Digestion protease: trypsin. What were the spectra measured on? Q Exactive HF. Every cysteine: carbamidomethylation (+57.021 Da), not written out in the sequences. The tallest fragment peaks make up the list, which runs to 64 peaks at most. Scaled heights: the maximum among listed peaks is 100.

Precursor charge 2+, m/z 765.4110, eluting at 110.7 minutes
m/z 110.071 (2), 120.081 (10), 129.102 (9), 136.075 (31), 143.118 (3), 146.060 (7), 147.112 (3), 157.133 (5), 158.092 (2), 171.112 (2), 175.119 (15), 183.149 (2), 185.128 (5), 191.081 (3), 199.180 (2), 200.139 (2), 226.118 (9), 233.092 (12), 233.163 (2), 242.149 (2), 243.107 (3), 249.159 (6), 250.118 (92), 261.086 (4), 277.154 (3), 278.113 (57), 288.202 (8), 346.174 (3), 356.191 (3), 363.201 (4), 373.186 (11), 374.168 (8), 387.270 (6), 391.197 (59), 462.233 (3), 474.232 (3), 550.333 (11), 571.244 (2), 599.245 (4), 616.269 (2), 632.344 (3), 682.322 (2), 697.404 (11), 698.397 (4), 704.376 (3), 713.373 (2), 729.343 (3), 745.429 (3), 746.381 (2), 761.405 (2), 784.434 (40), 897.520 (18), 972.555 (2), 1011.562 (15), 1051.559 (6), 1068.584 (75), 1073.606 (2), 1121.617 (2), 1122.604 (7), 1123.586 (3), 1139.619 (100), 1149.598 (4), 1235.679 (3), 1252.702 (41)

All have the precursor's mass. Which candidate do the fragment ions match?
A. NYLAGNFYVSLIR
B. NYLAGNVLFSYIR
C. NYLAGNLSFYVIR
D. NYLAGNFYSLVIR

C, that is, NYLAGNLSFYVIR. Counting the matched b and y ions gives 10 for A, 10 for B, 15 for C and 11 for D.

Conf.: 99%
Annotated peaks:
120.081 → immonium F
136.075 → immonium Y
157.133 → internal LA-CO
158.092 → y1-NH3
175.119 → y1
185.128 → internal LA
242.149 → internal LAG
243.107 → internal AGN
249.159 → internal YL-CO
250.118 → a2
261.086 → b2-NH3
277.154 → internal YL
278.113 → b2
288.202 → y2
356.191 → internal LAGN
363.201 → a3
373.186 → b3-H2O
374.168 → b3-NH3
387.270 → y3
391.197 → b3
462.233 → b4
550.333 → y4
616.269 → b6-NH3
697.404 → y5
746.381 → b7
784.434 → y6
897.520 → y7
1011.562 → y8
1051.559 → y9-NH3
1068.584 → y9
1121.617 → y10-H2O
1139.619 → y10
1235.679 → y11-NH3
1252.702 → y11